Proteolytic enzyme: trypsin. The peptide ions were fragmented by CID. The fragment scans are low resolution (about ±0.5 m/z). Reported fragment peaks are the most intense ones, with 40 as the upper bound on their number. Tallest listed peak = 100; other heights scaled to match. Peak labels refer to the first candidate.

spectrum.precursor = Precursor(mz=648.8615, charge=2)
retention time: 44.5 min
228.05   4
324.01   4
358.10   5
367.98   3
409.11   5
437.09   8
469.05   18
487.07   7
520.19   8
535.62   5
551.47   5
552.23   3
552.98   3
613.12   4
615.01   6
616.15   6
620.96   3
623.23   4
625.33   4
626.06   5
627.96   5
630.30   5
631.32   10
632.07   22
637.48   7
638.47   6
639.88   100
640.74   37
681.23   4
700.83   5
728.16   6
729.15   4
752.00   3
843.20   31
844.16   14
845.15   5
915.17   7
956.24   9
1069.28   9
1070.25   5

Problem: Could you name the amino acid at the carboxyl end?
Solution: Lysine (K)

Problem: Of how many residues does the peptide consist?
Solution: Length: 11 residues.

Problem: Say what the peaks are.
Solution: 228.05 -> b2, 324.01 -> b3-17, 358.10 -> y3, 437.09 -> b4-17, 469.05 -> y4-18, 487.07 -> y4, 615.01 -> y5, 639.88 -> precursor-18^2+, 728.16 -> y6, 729.15 -> y6 isotope, 843.20 -> y7, 844.16 -> y7 isotope, 956.24 -> y8, 1069.28 -> y9, 1070.25 -> y9 isotope

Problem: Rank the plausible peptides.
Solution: {"QVLIDLQENPK": "99%"}

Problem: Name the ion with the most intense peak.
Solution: The signal at m/z 639.88 is annotated precursor-18^2+: the whole peptide after loss of water.